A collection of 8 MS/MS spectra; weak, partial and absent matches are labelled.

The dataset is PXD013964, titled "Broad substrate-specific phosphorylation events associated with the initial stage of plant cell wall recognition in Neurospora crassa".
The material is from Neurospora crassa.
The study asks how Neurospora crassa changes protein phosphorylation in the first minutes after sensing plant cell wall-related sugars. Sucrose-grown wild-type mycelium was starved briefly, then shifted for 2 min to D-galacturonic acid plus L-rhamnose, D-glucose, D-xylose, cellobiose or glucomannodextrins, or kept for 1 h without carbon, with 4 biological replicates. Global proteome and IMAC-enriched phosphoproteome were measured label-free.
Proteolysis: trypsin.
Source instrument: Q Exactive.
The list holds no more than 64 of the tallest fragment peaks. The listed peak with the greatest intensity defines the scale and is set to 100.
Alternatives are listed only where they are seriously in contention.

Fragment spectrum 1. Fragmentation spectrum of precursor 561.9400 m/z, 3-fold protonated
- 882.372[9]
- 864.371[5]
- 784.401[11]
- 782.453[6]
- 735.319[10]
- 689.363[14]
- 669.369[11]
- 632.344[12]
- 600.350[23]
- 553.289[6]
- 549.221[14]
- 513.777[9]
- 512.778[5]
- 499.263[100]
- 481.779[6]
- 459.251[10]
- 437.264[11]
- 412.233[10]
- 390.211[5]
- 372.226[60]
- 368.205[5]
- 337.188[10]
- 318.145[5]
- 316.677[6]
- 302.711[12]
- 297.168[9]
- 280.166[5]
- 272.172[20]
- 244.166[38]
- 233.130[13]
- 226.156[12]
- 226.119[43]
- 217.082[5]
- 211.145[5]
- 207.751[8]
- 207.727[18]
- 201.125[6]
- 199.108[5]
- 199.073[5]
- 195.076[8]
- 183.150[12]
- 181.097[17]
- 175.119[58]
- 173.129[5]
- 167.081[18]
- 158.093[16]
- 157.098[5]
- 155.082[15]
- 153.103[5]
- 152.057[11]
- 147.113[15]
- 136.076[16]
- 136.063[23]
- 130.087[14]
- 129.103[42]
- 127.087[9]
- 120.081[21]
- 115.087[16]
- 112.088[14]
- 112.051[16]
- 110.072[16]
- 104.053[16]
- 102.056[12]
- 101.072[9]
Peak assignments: [(147.113, "y1"), (372.226, "y3"), (632.344, "y5"), (316.677, "y5²⁺"), (689.363, "y6"), (882.372, "b8"), (129.103, "y1-H2O"), (130.087, "y1-NH3"), (297.168, "b3-H3PO4"), (368.205, "b4-H3PO4"), (549.221, "b5-H2O"), (735.319, "b7-H2O"), (784.401, "b8-H3PO4"), (864.371, "b8-H2O"), (318.145, "internal GPY"), (101.072, "imm Q"), (102.056, "imm E"), (112.088, "imm R-NH3"), (136.076, "imm Y")]
Peptide call: ARS[Phospho]ATVSELGPYPQK
Conf.: very likely, 95%
Share of listed intensity explained: 29%; Neutral mass: 1682.798 Da; Residues whose order the peaks leave open: A1-E8, P11-Y12, P13-Q14

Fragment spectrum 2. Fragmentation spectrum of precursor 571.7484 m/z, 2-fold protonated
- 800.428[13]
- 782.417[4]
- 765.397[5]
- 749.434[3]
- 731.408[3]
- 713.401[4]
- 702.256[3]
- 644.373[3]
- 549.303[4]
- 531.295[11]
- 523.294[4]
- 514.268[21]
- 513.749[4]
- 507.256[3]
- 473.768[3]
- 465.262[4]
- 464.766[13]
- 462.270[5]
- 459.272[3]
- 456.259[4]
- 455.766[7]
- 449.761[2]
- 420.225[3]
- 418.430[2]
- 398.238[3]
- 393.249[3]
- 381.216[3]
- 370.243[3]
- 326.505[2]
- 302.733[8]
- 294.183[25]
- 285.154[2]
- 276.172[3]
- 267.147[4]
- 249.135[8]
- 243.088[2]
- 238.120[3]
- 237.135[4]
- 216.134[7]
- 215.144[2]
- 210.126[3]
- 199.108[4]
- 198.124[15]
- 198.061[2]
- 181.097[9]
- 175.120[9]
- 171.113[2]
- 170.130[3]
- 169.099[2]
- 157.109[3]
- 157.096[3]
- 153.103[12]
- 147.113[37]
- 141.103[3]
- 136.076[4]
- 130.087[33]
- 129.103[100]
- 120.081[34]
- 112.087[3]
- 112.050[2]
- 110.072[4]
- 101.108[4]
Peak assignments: [(147.113, "y1"), (294.183, "y2"), (393.249, "y3"), (216.134, "b2"), (129.103, "y1-H2O"), (130.087, "y1-NH3"), (276.172, "y2-H2O"), (462.270, "y4-H3PO4"), (549.303, "y5-H3PO4"), (198.124, "b2-H2O"), (199.108, "b2-NH3"), (285.154, "b3-H3PO4"), (398.238, "b4-H3PO4"), (101.108, "a1"), (120.081, "imm F")]
Peptide call: KSS[Phospho]ISS[Phospho]VFK
Conf.: likely, 75%
Lower-ranked matches: KSS[Phospho]IS[Phospho]SVFK - long shot, 15%; KS[Phospho]SISS[Phospho]VFK - long shot, 5%
Localization is not certain.
Neutral mass: 1141.482 Da

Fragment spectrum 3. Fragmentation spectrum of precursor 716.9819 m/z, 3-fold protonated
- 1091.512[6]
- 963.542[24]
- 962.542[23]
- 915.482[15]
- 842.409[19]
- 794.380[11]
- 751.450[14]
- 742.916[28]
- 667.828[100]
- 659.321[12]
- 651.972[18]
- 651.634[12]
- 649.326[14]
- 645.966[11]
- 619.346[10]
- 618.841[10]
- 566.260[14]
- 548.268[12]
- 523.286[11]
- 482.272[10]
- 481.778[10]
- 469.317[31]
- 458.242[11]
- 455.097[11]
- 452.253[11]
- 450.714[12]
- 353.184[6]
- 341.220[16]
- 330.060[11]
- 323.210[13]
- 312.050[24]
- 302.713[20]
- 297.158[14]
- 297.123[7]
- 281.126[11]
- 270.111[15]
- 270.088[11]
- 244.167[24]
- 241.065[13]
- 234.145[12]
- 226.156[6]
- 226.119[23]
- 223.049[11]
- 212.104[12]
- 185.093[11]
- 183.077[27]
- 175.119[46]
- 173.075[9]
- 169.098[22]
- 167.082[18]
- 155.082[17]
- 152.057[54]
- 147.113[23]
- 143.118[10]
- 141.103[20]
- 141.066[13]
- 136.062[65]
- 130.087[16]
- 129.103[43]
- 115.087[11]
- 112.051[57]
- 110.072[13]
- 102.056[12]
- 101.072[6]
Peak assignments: [(147.113, "y1"), (244.167, "y2"), (915.482, "y9"), (458.242, "y9²⁺"), (129.103, "y1-H2O"), (130.087, "y1-NH3"), (226.156, "y2-H2O"), (566.260, "b5-H2O"), (102.056, "imm E")]
Peptide call: KEDNPPAS[Phospho]DEAPADTLSSPK
Conf.: toss-up, 60%
Neutral mass: 2147.924 Da

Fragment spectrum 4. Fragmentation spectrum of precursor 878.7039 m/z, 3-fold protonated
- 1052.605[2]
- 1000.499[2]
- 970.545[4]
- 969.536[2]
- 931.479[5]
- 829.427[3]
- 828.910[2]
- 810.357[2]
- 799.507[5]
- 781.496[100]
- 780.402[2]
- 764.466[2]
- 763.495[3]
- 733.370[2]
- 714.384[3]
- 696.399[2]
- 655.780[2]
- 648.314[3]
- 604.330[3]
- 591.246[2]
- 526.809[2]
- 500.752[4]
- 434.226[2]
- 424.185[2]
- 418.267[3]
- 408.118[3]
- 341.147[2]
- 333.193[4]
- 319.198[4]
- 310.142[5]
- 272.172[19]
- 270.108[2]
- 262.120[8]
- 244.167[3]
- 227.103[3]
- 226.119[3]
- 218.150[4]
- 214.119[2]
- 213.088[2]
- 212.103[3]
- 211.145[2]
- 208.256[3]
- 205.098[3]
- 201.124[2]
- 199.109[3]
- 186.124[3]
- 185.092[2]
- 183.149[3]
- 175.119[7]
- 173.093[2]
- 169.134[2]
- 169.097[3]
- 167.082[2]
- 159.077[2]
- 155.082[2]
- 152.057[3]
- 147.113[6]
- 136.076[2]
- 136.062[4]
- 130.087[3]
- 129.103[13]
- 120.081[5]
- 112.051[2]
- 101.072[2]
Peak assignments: [(147.113, "y1"), (218.150, "y2"), (319.198, "y3"), (418.267, "y4"), (604.330, "y6"), (733.370, "y7"), (931.479, "y9"), (655.780, "y12²⁺"), (205.098, "b2"), (262.120, "b3"), (129.103, "y1-H2O"), (130.087, "y1-NH3"), (201.124, "y2-NH3"), (1000.499, "y10-H3PO4"), (500.752, "y10-H3PO4²⁺"), (120.081, "imm F")]
Peptide call: FGGVGSAGGLNPET[Phospho]PDS[Phospho]PTEADVTAK
Conf.: toss-up, 60%
Lower-ranked matches: FGGVGS[Phospho]AGGLNPETPDS[Phospho]PTEADVTAK - long shot, 25%
Localization is not certain.
Neutral mass: 2633.090 Da

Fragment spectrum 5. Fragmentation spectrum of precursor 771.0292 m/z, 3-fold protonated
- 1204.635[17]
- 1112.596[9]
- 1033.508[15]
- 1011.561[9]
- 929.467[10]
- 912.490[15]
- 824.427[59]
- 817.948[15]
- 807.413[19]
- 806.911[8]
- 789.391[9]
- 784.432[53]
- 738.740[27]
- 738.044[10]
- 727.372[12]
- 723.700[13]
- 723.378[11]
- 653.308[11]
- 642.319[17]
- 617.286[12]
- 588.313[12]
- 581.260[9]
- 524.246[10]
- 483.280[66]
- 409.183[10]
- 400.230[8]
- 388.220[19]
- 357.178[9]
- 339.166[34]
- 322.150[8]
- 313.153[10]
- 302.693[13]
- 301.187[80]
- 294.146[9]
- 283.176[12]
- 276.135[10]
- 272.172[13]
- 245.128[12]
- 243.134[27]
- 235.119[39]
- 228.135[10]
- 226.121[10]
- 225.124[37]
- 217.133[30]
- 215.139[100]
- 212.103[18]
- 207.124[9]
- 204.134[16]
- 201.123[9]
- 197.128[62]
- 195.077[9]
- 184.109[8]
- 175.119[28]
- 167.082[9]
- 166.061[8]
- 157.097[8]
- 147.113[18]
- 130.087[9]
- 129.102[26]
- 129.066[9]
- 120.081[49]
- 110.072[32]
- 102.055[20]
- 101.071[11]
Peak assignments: [(147.113, "y1"), (204.134, "y2"), (301.187, "y3"), (388.220, "y4"), (727.372, "y7"), (824.427, "y8"), (243.134, "b2"), (357.178, "b3"), (129.102, "y1-H2O"), (130.087, "y1-NH3"), (283.176, "y3-H2O"), (1204.635, "y12-H3PO4"), (806.911, "y16-H3PO4²⁺"), (225.124, "b2-H2O"), (339.166, "b3-H2O"), (102.055, "a1"), (215.139, "a2"), (184.109, "internal NP-CO"), (207.124, "internal PH-CO"), (212.103, "internal NP"), (217.133, "internal PF-CO"), (228.135, "internal LN"), (235.119, "internal PH"), (245.128, "internal PF"), (313.153, "internal QSP"), (322.150, "internal SPH"), (409.183, "internal SSPH"), (524.246, "internal PPNQS"), (653.308, "internal PFSSPH"), (101.071, "imm Q"), (110.072, "imm H"), (120.081, "imm F")]
Peptide call: ELNPFSSPHPTLS[Phospho]PPNQSPGK
Conf.: very likely, 85%
Lower-ranked matches: ELNPFSSPHPT[Phospho]LSPPNQSPGK - long shot, 10%
Localization is not certain.
Share of listed intensity explained: 59%; Neutral mass: 2310.066 Da; Residues whose order the peaks leave open: E1-L2, P4-S13, P15-Q17

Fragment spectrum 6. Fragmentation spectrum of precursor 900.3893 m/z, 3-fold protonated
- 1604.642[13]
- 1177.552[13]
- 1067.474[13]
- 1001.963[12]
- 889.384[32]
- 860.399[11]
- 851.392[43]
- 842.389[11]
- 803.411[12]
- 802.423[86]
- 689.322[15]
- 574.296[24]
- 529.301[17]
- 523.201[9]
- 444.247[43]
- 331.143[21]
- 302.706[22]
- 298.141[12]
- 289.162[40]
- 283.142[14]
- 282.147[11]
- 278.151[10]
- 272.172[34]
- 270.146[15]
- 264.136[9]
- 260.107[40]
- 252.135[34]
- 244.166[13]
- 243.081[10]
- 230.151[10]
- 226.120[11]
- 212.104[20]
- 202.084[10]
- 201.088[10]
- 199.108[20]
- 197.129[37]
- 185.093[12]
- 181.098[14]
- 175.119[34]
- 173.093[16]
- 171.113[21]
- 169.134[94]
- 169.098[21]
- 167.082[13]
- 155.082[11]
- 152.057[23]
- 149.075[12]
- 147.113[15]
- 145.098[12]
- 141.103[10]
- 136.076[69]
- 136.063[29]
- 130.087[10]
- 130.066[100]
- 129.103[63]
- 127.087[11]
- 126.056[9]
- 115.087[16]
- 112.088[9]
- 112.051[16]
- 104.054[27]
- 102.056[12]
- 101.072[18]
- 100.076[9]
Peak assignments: [(147.113, "y1"), (889.384, "y7"), (129.103, "y1-H2O"), (130.087, "y1-NH3"), (130.066, "y2-NH3²⁺"), (101.072, "imm Q"), (102.056, "imm E")]
Peptide call: T[Phospho]EQKEATTEGEAAAEAIPEEEEEK
Conf.: toss-up, 50%
Lower-ranked matches: TEQKEAT[Phospho]TEGEAAAEAIPEEEEEK - long shot, 5%
Localization is not certain.
Neutral mass: 2698.146 Da

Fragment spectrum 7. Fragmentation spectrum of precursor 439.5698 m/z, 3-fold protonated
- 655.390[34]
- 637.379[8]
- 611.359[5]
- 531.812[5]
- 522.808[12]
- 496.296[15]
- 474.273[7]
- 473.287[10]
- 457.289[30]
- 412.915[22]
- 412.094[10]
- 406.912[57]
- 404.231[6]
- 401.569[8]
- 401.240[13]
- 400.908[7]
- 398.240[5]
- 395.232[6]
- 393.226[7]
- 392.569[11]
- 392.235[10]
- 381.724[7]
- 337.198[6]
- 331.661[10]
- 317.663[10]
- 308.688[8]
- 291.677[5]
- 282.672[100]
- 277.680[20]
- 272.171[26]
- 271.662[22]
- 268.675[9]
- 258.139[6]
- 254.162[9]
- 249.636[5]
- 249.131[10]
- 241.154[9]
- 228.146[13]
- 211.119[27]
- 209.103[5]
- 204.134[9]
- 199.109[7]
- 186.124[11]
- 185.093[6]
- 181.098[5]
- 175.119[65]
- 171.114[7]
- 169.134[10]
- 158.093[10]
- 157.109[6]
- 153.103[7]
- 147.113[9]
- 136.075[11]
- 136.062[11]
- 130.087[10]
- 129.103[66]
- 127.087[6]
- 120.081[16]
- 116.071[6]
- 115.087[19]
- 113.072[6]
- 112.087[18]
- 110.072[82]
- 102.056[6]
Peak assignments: [(175.119, "y1"), (393.226, "y3"), (331.661, "y6²⁺"), (186.124, "b2"), (157.109, "y1-H2O"), (158.093, "y1-NH3"), (112.087, "imm R-NH3"), (120.081, "imm F")]
Peptide call: KGLGDLAGDPAFR
Conf.: very likely, 90%
Share of listed intensity explained: 14%; Neutral mass: 1315.688 Da; Residues whose order the peaks leave open: K1-G2, L3-A7, G8-P10, A11-F12

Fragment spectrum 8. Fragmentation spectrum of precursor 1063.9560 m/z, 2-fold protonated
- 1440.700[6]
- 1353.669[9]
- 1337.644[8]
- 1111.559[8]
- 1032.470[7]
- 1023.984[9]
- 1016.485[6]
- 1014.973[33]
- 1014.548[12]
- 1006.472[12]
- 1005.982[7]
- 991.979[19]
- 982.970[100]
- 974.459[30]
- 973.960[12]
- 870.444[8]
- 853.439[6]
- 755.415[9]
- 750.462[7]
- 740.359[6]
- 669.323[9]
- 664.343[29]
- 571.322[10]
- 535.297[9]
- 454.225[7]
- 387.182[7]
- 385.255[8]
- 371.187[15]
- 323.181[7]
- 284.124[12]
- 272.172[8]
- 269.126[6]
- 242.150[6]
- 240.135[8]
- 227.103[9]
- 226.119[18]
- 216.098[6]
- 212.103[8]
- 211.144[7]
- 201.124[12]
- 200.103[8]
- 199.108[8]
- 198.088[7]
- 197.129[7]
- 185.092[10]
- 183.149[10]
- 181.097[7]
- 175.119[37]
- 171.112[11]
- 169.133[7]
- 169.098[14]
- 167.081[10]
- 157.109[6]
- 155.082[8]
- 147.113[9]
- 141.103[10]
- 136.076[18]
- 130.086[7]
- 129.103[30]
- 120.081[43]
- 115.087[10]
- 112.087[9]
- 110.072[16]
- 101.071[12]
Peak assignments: [(175.119, "y1"), (535.297, "y4"), (664.343, "y5"), (1111.559, "y9"), (1337.644, "y11"), (669.323, "y11²⁺"), (157.109, "y1-H2O"), (371.187, "b3-H3PO4"), (1014.973, "parent-H3PO4²⁺"), (284.124, "internal PEG"), (112.087, "imm R-NH3"), (120.081, "imm F")]
Peptide call: RMT[Phospho]M[Oxidation]SSPEGFKDENVFR
Conf.: toss-up, 40%
Lower-ranked matches: RM[Oxidation]TMSS[Phospho]PEGFKDENVFR - long shot, 20%; RM[Oxidation]T[Phospho]MSSPEGFKDENVFR - long shot, 20%; RM[Oxidation]TMS[Phospho]SPEGFKDENVFR - long shot, 5%
Localization is not certain.
Neutral mass: 2125.897 Da